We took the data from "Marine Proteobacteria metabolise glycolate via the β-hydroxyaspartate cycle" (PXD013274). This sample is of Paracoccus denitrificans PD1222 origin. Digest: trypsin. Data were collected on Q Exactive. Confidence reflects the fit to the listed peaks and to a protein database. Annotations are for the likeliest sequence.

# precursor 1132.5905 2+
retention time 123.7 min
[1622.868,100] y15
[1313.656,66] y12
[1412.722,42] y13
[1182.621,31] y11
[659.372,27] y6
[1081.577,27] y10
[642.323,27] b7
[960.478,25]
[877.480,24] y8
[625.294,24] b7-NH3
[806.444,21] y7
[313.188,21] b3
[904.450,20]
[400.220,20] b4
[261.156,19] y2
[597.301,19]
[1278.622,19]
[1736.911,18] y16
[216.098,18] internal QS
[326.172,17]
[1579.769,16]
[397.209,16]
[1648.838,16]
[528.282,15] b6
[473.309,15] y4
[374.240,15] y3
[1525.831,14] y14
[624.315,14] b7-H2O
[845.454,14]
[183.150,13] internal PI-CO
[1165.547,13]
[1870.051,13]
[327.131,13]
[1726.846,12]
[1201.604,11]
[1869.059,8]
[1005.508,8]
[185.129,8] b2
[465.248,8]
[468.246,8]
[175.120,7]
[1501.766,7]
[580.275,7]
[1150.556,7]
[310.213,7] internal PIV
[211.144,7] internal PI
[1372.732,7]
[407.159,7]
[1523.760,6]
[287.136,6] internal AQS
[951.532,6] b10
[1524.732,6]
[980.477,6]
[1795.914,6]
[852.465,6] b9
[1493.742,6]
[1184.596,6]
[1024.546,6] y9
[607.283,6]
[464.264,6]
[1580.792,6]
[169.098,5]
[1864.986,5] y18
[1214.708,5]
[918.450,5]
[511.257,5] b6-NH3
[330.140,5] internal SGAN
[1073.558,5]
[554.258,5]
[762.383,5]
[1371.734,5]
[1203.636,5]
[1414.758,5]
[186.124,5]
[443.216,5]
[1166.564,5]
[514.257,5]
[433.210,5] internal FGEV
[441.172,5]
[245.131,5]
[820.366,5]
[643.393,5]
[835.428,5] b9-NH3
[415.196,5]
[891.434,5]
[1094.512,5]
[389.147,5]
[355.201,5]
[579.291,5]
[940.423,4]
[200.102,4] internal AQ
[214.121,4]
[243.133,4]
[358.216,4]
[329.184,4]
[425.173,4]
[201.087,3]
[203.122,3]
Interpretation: LAQSGANPIVMTGFAFGEVLNK, firm, 99%
Mods: none
Molecular formula: C102H162N26O30S
Calculated monoisotopic mass: 2263.1671 Da
Precursor mass error: -0.3 ppm
Intensity explained: 57%
Cleavages seen: 17 of 21
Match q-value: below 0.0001
Protein: Nucleoside-binding protein (Pden_0528, A1AZE6)
Protein positions: 75-96
Taxon: Paracoccus denitrificans
Neutral mass: 2263.166 Da